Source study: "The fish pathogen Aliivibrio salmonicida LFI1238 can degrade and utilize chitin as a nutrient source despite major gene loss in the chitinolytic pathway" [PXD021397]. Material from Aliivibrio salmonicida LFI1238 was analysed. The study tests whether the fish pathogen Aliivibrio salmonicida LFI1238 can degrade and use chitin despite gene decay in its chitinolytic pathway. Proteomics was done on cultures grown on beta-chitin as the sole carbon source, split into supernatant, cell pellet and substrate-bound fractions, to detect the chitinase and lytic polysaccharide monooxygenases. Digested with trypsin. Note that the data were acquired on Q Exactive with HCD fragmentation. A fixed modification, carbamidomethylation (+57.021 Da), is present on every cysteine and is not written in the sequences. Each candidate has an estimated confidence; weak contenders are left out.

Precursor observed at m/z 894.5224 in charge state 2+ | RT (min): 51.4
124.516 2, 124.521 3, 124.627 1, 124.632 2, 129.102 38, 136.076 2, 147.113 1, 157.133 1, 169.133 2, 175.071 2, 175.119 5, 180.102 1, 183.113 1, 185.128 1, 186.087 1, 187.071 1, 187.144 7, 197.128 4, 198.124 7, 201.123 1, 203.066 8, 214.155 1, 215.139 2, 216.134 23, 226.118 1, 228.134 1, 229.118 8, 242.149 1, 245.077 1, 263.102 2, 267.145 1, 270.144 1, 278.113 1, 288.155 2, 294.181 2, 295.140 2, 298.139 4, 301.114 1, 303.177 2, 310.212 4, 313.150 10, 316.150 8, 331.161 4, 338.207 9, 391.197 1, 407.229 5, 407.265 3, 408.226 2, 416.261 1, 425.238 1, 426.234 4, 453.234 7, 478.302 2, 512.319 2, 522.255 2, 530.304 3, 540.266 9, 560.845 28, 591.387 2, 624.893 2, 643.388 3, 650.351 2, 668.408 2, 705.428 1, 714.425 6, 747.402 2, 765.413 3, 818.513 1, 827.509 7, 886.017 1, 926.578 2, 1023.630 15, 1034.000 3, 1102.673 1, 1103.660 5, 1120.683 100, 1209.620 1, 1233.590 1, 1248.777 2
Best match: (-17.03)-QLLDSKPPVLALNIQR (99%)
Modified residues: cyclisation to pyroglutamate on the N-terminus
Elemental formula: C81H138N22O23
Theoretical neutral mass: 1787.0305 Da
Share of listed intensity explained: 76%
Organism: Aliivibrio salmonicida
Matched peaks: y(10) 1120.683; y(10) 2+ 560.845; internal-SK 216.134; y(9) 1023.630; internal-DSK-H2O 313.150; b(5) 540.266; b(3) 338.207; internal-DS 203.066; internal-LDS 316.150; internal-LD 229.118; b(4) 453.234; y(7) 827.509; internal-SK-H2O 198.124; y(6) 714.425; y(10)-NH3 1103.660; y(1) 175.119; internal-DSK 331.161; a(3) 310.212; a(2) 197.128; internal-LDS-H2O 298.139; y(5) 643.388; y(4) 530.304; internal-PPVL 407.265; b(7) 765.413; internal-PPV 294.181; y(12) 2+ 668.408; b(6)-H2O 650.351; internal-PPVLA 478.302; y(9) 2+ 512.319; b(7)-H2O 747.402; y(11) 2+ 624.893; y(2) 303.177; y(8) 926.578; internal-DS-CO 175.071; b(5)-H2O 522.255; y(11) 1248.777; internal-PPVLAL 591.387; a(4) 425.238; internal-LA 185.128; y(3) 416.261; p-NH3 2+ 886.017; internal-LD-CO 201.123; internal-IQ 242.149; internal-LN 228.134; internal-IQ-CO 214.155; internal-LA-CO 157.133